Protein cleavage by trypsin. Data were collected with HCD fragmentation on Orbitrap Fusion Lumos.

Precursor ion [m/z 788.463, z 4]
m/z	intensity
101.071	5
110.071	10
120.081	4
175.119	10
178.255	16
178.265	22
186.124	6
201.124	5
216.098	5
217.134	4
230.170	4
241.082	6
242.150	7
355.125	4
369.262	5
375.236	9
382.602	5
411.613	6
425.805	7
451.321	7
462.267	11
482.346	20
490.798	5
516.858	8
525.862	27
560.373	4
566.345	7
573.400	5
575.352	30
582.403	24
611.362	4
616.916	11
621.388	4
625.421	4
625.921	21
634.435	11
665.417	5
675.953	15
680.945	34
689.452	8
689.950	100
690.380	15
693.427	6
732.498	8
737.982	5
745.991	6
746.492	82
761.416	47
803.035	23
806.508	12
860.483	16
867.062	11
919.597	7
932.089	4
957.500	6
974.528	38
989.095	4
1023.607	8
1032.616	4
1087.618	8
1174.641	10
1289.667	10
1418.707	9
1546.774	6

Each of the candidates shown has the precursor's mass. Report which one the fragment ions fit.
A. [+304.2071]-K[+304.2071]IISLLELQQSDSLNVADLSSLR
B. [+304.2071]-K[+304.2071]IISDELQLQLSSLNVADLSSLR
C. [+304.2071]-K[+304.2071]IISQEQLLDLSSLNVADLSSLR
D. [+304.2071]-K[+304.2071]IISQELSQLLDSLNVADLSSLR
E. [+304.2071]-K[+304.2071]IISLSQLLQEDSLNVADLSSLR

Candidate E. Per candidate, the matched b and y ions number 18 for A, 16 for B, 16 for C, 17 for D and 25 for E.

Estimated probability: 0.99
Fragment matches: y1 (175.12); y3 (375.24); y4 (462.27); y5 (575.35); y6 (690.38); y7 (761.42); y8 (860.48); y9 (974.53); y10 (1087.62); y11 (1174.64); y12 (1289.67); y13 (1418.71); y14 (1546.77); b1^2 (369.26); b2^2 (425.81); b3^2 (482.35); b4^2 (525.86); b5^2 (582.40); b6^2 (625.92); b7^2 (689.95); b8^2 (746.49); b9^2 (803.04); b10^2 (867.06); b12^2 (989.10); b13^2 (1032.62); y9-NH3 (957.50); b4-H2O^2 (516.86); b5-H2O^2 (573.40); b6-H2O^2 (616.92); b7-H2O^2 (680.95); b8-NH3^2 (737.98); b13-H2O^2 (1023.61); int IS (201.12); int SQ (216.10); int QL (242.15); imm. Q (101.07)